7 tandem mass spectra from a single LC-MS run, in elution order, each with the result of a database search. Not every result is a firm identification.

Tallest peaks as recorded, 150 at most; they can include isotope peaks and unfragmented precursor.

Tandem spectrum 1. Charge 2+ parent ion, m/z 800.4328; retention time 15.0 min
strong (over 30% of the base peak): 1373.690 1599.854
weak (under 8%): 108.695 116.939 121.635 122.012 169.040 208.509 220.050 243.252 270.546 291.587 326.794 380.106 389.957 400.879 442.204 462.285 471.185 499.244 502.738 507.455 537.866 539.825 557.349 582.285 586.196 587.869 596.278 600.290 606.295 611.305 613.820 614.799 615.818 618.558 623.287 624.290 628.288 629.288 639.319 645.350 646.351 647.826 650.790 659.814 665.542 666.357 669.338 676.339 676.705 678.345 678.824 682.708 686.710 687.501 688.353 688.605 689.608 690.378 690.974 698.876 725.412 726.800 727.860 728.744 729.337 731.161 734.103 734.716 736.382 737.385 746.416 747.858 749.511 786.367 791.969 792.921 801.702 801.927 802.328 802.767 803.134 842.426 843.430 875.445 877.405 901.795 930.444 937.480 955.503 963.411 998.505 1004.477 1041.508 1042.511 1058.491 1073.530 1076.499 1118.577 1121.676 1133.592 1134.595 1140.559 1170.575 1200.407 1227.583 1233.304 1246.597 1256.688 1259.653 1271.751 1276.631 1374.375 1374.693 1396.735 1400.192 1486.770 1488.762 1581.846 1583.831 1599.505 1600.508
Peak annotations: y6 at 645.350, y7 +T at 746.416, y8 +E at 875.445, y9 +E at 1004.477, y9²⁺ at 502.738, y12 +GSK at 1276.631, y13 +P at 1373.690, y14 +I at 1486.770, b7 at 725.412, b9 +ET at 955.503, b13 at 1396.735, b13²⁺ at 698.876, y13-H2O²⁺ at 678.345, y13-NH3²⁺ at 678.824, b9-H2O at 937.480, p at 1599.854, int PGSKEE at 628.288, y6 iso1 at 646.351, y13 iso1 at 1374.693
Suggested sequence: IIPGSKEETPSKEGK - high, 90%
Protein: MAGUK p55 subfamily member 7 (MPP7, Q5T2T1)
Residues: 216-230
Neutral mass: 1598.851 Da

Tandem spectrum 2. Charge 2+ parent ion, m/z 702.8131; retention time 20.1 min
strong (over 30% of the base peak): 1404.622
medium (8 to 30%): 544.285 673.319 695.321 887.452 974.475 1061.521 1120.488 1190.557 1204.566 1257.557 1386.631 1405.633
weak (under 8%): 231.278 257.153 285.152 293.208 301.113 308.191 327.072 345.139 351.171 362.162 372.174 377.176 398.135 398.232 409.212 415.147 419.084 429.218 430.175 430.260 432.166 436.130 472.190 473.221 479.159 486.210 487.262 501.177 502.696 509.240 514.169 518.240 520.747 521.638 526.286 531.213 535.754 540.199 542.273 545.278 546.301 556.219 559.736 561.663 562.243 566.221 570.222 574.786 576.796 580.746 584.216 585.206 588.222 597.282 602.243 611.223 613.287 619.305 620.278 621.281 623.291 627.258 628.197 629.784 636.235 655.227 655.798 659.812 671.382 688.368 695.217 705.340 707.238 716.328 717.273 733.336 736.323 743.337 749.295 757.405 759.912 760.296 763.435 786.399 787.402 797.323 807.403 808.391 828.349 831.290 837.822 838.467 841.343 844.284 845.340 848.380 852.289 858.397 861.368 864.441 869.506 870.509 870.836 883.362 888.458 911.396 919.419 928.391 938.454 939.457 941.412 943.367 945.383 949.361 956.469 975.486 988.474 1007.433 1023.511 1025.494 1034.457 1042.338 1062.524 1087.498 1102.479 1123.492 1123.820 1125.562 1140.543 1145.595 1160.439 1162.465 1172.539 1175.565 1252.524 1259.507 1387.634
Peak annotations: y10 at 1120.488, y11 +H at 1257.557, b3 +FHS at 372.174, b5 +TE at 602.243, b6 +D at 717.273, b8 +PE at 943.367, b8²⁺ at 472.190, y10-H2O at 1102.479, y11-H2O²⁺ at 620.278, p at 1404.622, p iso1 at 1405.633
Suggested sequence: FHSTEDPETVDK - high, 90%
Protein: Transmembrane protease serine 11E (TMPRSS11E, Q9UL52)
Residues: 125-136
Neutral mass: 1403.612 Da
Probable second peptide in the scan: SQESSTLEGGPSAR (2+, m/z 703.33): b3 at 345.139, b4 at 432.166, y7 at 673.319, y8 at 786.399, y9 at 887.452, y10 at 974.475, y12 at 1190.557

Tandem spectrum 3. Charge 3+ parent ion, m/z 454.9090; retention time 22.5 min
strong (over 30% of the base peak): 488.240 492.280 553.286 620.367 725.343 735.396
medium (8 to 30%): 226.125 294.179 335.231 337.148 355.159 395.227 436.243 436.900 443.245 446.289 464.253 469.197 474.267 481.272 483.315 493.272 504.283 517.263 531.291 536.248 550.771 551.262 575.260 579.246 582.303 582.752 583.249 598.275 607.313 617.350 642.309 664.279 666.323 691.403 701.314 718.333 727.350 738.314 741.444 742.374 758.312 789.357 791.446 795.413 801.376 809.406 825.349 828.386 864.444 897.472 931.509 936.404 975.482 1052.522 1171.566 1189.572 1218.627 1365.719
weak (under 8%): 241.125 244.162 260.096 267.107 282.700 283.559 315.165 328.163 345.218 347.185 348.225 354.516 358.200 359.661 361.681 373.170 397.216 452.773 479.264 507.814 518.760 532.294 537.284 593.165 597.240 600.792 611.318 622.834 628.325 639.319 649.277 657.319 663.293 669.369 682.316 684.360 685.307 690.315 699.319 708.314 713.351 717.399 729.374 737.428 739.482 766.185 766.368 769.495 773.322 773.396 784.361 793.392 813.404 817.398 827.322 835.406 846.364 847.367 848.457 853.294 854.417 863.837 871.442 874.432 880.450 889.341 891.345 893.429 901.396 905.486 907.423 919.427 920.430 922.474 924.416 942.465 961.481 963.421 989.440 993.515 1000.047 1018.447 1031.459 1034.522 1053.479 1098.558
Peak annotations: y2 +FK at 294.179, y3 +T at 395.227, y4 +P at 492.280, y5 +K at 620.367, y6 +D at 735.396, y7 +E at 864.444, y9²⁺ +LQ at 553.286, y10²⁺ +K at 617.350, b5 at 628.325, b7 +DK at 871.442, y4-H2O at 474.267, y6-H2O at 717.399, y8-NH3 at 975.482, y8-NH3²⁺ at 488.240, b4-H2O at 481.272, b6-H2O at 725.343, b7-NH3 at 854.417, b9-NH3 at 1052.522, int EDK-H2O at 355.159, int EDK at 373.170
Suggested sequence: EKLQEDKPTFK - very high, 99%
Protein: Caldesmon (CALD1, Q05682)
Residues: 449-459
Neutral mass: 1361.705 Da

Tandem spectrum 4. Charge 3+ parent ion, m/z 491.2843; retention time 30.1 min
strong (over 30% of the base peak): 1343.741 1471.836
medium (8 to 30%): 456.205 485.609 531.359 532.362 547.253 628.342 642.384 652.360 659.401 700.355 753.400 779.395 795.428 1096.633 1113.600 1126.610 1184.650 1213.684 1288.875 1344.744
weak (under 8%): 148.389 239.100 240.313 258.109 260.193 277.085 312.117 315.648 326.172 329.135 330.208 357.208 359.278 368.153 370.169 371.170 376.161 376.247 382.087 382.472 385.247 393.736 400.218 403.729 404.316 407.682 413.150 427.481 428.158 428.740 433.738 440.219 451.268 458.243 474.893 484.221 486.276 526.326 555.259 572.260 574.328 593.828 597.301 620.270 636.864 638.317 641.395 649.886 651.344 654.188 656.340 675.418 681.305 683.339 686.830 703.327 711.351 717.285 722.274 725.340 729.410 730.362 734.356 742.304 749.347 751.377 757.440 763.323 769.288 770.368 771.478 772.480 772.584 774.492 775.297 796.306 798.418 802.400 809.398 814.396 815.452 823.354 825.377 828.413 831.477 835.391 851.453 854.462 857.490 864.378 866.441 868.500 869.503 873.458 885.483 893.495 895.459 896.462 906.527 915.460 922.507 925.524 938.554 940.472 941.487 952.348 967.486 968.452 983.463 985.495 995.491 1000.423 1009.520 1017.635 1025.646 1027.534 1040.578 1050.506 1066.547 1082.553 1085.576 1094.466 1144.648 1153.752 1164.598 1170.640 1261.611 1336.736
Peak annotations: y2 +LK at 260.193, y5 +TAV at 531.359, y6 +Q at 659.401, y6²⁺ at 330.208, y7 +L at 772.480, y10 +EDK at 1144.648, y11²⁺ +Q at 636.864, y12 +A at 1343.741, b5 at 572.260, b6 +K at 700.355, b8 +LQ at 941.487, b10 +TA at 1113.600, y6-H2O at 641.395, y6-NH3 at 642.384, y11-NH3²⁺ at 628.342, b4-NH3 at 440.219, b6-NH3 at 683.339, b7-H2O at 795.428, p-NH3³⁺ at 485.609, p at 1471.836, int DKL at 357.208, int QTAV at 400.218, y5 iso1 at 532.362, y12 iso1 at 1344.744
Suggested sequence: KAQEDKLQTAVLK - very high, 99%
Protein: Caldesmon (CALD1, Q05682)
Residues: 422-434
Neutral mass: 1470.831 Da

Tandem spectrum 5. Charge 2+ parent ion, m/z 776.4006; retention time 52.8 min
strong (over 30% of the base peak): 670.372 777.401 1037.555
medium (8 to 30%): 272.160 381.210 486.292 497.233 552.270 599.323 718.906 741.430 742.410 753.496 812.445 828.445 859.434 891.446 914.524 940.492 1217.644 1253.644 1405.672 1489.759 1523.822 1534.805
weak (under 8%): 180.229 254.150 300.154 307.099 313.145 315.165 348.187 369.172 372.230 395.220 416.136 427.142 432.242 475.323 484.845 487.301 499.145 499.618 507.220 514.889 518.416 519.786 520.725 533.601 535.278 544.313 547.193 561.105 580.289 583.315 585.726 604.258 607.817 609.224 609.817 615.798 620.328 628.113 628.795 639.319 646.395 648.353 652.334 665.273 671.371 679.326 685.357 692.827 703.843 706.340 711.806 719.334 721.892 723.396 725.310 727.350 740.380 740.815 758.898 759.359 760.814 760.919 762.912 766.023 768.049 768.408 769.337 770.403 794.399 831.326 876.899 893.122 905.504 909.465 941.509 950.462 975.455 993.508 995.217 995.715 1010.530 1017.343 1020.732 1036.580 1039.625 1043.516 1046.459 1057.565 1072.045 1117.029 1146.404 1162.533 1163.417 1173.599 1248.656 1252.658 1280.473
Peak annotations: y4 at 486.292, y6 +PS at 670.372, y8 +AA at 812.445, y9 +Q at 940.492, y10 +P at 1037.555, y11²⁺ +Q at 583.315, y12 +S at 1252.658, b3 +(+42.01)-SAV at 300.154, b14 at 1405.672, y7-H2O at 723.396, b4-H2O at 369.172, b5-H2O at 497.233, a3 at 272.160, int VSQ at 315.165, int PQAAPS at 552.270, y6 iso1 at 671.371
Suggested sequence: (+42.01)-SAVSQPQAAPSPLEK - very high, 99%
Protein: Actin-binding LIM protein 2 (ABLIM2, Q6H8Q1)
Residues: 2-16
Neutral mass: 1550.787 Da

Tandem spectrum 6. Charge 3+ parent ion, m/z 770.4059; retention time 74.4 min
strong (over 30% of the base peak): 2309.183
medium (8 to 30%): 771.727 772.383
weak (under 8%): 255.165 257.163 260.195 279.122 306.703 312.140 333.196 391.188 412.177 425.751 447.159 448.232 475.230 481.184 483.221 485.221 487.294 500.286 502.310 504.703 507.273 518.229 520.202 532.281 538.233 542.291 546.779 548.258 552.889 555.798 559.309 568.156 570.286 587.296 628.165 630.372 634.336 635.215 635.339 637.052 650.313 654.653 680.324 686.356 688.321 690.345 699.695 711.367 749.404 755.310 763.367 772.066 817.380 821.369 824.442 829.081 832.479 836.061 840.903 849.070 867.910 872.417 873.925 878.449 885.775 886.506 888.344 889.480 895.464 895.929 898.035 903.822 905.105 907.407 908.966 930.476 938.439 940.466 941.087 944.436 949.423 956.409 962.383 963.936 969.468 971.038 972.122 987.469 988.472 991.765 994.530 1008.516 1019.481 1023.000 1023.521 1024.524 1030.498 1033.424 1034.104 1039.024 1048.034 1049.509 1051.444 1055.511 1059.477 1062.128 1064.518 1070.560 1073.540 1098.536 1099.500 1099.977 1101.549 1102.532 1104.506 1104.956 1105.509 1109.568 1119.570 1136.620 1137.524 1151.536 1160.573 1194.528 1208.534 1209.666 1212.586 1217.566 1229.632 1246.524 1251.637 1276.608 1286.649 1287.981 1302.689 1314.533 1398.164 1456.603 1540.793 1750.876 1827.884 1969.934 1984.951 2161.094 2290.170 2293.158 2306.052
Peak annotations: y2 +LK at 260.195, y7 at 895.464, y7²⁺ at 448.232, y8 +Q at 1023.521, y9 +I at 1136.620, y10 +D at 1251.637, y14 at 1750.876, y15²⁺ +E at 940.466, y17²⁺ +SK at 1048.034, b5 at 559.309, b7 +EE at 817.380, b8 +L at 930.476, b10²⁺ +KD at 587.296, y7-NH3 at 878.449, y9-NH3 at 1119.570, y17-H2O²⁺ at 1039.024, b5-NH3 at 542.291, b18-NH3²⁺ at 1073.540, y8 iso1 at 1024.524
Suggested sequence: LTSKEEELKDIQNM(+15.99)NFLLK - low, 60%
Neutral mass: 2308.196 Da

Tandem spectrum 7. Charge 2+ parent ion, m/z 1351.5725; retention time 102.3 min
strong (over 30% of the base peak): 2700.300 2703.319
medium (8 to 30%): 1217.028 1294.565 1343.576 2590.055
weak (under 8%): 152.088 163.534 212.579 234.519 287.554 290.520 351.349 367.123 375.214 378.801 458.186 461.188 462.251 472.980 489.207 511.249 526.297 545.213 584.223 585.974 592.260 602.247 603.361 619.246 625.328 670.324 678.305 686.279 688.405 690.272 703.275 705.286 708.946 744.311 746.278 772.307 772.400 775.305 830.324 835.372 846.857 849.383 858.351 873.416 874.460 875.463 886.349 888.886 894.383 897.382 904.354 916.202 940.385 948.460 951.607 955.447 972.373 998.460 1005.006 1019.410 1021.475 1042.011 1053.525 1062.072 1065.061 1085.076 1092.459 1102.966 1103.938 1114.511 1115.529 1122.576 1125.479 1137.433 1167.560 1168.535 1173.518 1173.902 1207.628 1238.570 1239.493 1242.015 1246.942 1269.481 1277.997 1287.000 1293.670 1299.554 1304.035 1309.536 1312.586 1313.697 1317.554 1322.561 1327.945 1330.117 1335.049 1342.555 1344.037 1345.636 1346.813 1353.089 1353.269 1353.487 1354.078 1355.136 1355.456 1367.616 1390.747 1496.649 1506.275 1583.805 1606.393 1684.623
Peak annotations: y4 at 462.251, y5 +Y at 625.328, y6 +F at 772.400, y7 +T at 873.416, y9 +FM(+15.99) at 1167.560, y10 +A at 1238.570, y11 +E at 1367.616, y12 +E at 1496.649, b5 at 458.186, b6 +S at 545.213, b7 +G at 602.247, b8 +T at 703.275, b11 +SGG at 904.354, b7-H2O at 584.223, b9-H2O at 772.307, b11-H2O at 886.349, p-H2O²⁺ at 1342.555
Suggested sequence: (+42.01)-AASGESGTSGGGGSTEEAFM(+15.99)TFYSEVK - high, 90%
Protein: DnaJ homolog subfamily C member 8 (DNAJC8, O75937)
Residues: 2-28
Neutral mass: 2701.130 Da

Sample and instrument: The sample was sourced from Homo sapiens. Recorded for this sample: material: esophageal biopsy. The protease used was trypsin. Instrument of acquisition: timsTOF Pro 2.